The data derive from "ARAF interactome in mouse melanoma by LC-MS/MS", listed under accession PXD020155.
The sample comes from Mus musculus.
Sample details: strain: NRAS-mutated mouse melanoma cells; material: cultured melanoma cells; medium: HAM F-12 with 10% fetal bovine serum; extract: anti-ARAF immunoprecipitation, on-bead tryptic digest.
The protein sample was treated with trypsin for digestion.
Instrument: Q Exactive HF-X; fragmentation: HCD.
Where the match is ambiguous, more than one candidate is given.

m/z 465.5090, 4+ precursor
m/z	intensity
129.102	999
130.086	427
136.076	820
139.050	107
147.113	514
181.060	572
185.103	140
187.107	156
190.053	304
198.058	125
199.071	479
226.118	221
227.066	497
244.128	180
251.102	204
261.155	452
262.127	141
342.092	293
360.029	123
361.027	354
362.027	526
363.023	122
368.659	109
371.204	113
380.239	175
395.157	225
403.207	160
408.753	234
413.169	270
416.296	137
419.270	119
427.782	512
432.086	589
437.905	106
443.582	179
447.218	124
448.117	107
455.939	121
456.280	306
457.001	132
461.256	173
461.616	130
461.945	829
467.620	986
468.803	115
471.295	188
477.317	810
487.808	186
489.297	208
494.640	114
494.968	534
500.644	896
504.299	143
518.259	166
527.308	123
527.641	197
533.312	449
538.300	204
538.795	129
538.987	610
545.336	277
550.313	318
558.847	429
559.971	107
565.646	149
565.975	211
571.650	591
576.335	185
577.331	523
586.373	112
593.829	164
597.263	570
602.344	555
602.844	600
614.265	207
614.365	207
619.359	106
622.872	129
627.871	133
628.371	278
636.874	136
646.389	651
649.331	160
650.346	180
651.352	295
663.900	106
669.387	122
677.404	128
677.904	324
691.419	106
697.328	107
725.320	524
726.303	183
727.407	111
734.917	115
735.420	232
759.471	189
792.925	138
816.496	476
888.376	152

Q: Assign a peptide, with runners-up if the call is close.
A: EDDVRQYVVRKPLNK, high

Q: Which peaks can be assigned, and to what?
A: 147.113 -> y1, 261.155 -> y2, 471.295 -> y4, 427.782 -> y7^2+, 477.317 -> y8^2+, 558.847 -> y9^2+, 622.872 -> y10^2+, 467.620 -> y11^3+, 500.644 -> y12^3+, 538.987 -> y13^3+, 577.331 -> y14^3+, 571.650 -> b14^3+, 129.102 -> y1-H2O, 130.086 -> y1-NH3, 244.128 -> y2-NH3, 419.270 -> y7-NH3^2+, 468.803 -> y8-NH3^2+, 614.365 -> y10-NH3^2+, 227.066 -> b2-H2O, 342.092 -> b3-H2O, 597.263 -> b5-H2O, 725.320 -> b6-H2O, 726.303 -> b6-NH3, 888.376 -> b7-H2O, 461.256 -> precursor-NH3^4+, 371.204 -> DVR internal, 136.076 -> immonium Y

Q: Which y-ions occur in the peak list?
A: y1, y2, y4, y7, y8, y9, y10, y11, y12, y13 and y14.

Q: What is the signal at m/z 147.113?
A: You are looking at y1 at m/z 147.113, which corresponds to the last residue (K), charge 1+.